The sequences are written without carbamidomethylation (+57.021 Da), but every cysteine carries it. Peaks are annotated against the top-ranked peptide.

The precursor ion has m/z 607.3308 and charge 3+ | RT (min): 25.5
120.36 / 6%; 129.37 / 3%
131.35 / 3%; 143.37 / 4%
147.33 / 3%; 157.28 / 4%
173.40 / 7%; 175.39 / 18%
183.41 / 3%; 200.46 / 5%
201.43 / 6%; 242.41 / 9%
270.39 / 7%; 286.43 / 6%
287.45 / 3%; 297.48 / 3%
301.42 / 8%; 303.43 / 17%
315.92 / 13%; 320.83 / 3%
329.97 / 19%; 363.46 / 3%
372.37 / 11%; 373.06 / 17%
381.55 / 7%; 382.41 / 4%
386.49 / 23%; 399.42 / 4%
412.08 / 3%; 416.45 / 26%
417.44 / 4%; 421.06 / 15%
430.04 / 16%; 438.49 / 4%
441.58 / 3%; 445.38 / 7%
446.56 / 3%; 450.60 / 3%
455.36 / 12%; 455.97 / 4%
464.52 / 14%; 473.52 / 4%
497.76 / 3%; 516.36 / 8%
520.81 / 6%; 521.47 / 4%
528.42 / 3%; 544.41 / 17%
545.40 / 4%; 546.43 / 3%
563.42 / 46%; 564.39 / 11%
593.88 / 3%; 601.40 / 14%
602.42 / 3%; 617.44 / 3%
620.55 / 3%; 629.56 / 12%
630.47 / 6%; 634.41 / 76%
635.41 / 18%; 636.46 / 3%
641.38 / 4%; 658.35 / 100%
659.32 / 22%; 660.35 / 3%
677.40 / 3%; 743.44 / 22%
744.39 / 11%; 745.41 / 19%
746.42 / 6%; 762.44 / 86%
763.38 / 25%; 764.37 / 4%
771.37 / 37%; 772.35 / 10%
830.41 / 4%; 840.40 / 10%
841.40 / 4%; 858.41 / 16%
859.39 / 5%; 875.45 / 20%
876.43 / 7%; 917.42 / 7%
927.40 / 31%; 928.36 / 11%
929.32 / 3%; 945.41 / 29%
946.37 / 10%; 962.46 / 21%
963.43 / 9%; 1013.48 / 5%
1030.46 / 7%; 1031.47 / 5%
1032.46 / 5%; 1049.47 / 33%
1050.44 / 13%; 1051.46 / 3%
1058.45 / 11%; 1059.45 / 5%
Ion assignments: 303.43 y2 +QR, 416.45 y3 +L, 563.42 y4 +F, 634.41 y5 +A, 762.44 y6 +Q, 875.45 y7 +L, 962.46 y8 +S, 1049.47 y9 +S, 445.38 b5, 544.41 b6 +V, 658.35 b8 +GG, 329.97 b8²⁺, 771.37 b9 +I, 386.49 b9²⁺, 858.41 b10 +S, 430.04 b10²⁺, 945.41 b11 +S, 1058.45 b12 +L, 593.88 b13²⁺ +Q, 629.56 b14²⁺ +A, 745.41 y6-NH3, 840.40 b10-H2O, 927.40 b11-H2O, 301.42 b7²⁺ or b3, 417.44 y3 M+1, 564.39 y4 M+1, 635.41 y5 M+1, 659.32 b8 M+1, 746.42 y6-NH3 M+1, 763.38 y6 M+1, 772.35 b9 M+1, 841.40 b10-H2O M+1, 859.39 b10 M+1, 876.43 y7 M+1, 928.36 b11-H2O M+1, 946.37 b11 M+1, 963.43 y8 M+1, 1050.44 y9 M+1, 1059.45 b12 M+1
Top candidate: RGSSGVGGISSLQAFLQR
Estimated probability: 0.99
Calculated monoisotopic mass: 1818.9700 Da
Precursor error: +0.3 ppm
Explained intensity: 70%
Protein: Integrator complex subunit 8 (IntS8, A1ZAK1)
Position in protein: 754-771
Neutral mass: 1818.971 Da

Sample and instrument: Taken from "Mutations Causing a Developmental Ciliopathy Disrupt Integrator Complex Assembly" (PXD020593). Organisms in this study: Drosophila melanogaster and Homo sapiens. Digested with trypsin. The instrument was Orbitrap Fusion. Fragment m/z values are accurate only to about 0.5.